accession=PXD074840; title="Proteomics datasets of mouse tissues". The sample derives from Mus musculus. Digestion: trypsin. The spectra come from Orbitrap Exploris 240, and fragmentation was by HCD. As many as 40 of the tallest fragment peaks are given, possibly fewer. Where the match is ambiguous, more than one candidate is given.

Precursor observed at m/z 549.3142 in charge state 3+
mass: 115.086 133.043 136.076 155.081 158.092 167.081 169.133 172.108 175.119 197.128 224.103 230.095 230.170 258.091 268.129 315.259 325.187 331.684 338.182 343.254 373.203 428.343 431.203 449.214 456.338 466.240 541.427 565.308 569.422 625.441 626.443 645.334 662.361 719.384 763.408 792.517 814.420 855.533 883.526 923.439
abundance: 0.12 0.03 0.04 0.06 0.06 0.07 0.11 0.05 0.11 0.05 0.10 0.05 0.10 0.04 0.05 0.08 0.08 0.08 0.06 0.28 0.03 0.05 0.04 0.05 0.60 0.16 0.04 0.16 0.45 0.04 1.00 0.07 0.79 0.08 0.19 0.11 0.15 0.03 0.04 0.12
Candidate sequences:
1) (tmt)-LLLGPC(cam)TPVQYR - 99%
Calculated monoisotopic mass: 1644.9224 Da
Backbone bonds with an ion: 11 of 11
Organism: Mus musculus
Observed mass: 1644.921 Da
Fragment ions: 133.04: imm(C(cam)), 136.08: imm(Y), 155.08: GP internal, 158.09: y1-NH3, 169.13: PV-CO internal, 175.12: y1, 197.13: PV internal, 230.10: PC(cam)-CO internal, 230.17: cleaved tag, 258.09: PC(cam) internal, 315.26: a1, 325.19: PVQ internal, 331.68: y5++, 338.18: y2, 343.25: b1, 373.20: y6-H2O++, 428.34: a2, 449.21: y3-NH3, 456.34: b2, 466.24: y3, 541.43: a3, 565.31: y4, 569.42: b3, 626.44: b4, 645.33: y5-NH3, 662.36: y5, 763.41: y6, 855.53: a6, 883.53: b6, 923.44: y7